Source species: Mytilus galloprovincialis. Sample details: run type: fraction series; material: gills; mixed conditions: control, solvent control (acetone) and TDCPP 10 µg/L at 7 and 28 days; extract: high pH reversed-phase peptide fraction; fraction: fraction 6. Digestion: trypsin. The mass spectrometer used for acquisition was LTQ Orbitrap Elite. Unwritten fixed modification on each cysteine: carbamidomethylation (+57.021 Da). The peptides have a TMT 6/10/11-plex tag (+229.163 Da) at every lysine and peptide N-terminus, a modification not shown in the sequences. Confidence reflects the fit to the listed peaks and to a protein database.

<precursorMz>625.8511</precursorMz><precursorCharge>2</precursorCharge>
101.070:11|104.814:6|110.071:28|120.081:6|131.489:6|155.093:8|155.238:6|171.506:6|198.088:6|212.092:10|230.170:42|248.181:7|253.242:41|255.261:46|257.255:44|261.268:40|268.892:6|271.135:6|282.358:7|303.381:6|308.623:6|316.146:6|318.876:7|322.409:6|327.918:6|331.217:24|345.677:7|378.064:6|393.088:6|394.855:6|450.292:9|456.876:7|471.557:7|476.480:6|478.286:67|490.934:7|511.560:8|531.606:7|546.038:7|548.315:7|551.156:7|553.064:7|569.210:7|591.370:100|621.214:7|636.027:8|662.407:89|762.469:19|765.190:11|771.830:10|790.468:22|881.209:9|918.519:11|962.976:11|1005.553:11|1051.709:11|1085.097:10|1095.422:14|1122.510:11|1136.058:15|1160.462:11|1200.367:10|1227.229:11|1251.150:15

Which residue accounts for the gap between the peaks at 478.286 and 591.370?
Delta = 113.084; match: leucine or isoleucine (L/I) (residue mass 113.084).

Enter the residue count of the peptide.
A total of 9 residues.

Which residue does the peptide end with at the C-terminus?
Leucine or isoleucine, L/I.

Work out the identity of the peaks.
mz,ion
331.217,b1 +T
478.286,b2 +F
591.370,b3 +L
662.407,b4 +A
790.468,b5 +Q
918.519,b6 +Q
1005.553,b7 +S
316.146,y3-NH3
450.292,a2
762.469,a5
101.070,imm(Q)
120.081,imm(F)
230.170,intact tag

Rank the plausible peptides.
1. TFLAQQSNI (almost certain, 99%)